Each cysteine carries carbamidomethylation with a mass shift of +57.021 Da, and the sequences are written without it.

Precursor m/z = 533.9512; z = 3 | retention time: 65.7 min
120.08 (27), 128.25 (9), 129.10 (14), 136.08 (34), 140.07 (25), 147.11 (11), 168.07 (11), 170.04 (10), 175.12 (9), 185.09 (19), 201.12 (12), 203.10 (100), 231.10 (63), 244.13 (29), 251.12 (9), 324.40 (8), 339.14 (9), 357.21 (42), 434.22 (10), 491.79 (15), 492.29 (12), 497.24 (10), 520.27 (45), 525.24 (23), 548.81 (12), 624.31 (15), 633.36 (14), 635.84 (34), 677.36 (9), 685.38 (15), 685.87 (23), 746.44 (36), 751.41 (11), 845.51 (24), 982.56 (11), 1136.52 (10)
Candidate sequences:
1) TEVSSNHVLIYLD[-18.0106]K (fairly high)
Molecular formula: C72H114N18O23; Theoretical neutral mass: 1598.8304 Da; Error: +0.8 ppm; Matched intensity: 69%; Bonds covered: 11 of 13; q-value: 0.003; Protein: Alpha-2-macroglobulin (A2M, P01023)
Matched peaks: {"y1": 147.11, "y2": 244.13, "y3": 357.21, "y4": 520.27, "y5": 633.36, "y6": 746.44, "y7": 845.51, "y8": 982.56, "y8^2": 491.79, "y9^2": 548.81, "y11^2": 635.84, "y12^2": 685.38, "b2": 231.10, "y1-H2O": 129.10, "a2": 203.10, "internal SNH": 339.14, "imm Y": 136.08, "y12^2 13C": 685.87}

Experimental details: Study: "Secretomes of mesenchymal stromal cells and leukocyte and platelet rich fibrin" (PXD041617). In terms of species, the sample is from Homo sapiens. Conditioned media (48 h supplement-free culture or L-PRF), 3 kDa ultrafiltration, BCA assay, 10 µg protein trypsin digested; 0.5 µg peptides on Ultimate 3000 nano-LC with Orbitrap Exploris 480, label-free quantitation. Experimental condition: material: L-PRF conditioned medium; extract: conditioned medium, 3 kDa ultrafiltration. Protease: trypsin. Frag. method: HCD.